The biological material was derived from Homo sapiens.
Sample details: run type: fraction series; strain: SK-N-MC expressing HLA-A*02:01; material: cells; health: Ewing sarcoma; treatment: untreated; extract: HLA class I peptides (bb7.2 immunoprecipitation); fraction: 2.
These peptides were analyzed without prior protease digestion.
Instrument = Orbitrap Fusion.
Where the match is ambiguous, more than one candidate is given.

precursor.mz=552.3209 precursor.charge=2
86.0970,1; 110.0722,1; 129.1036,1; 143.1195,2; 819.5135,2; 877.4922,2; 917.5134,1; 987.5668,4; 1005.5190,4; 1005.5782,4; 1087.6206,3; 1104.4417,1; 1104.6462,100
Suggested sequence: GIDRYPRKV
P(correct): 0.60
Competing matches: none of these (0.40)
Measured neutral mass: 1102.627 Da
Peak annotations: a2+ = 143.1195, imm(L/I) = 86.0970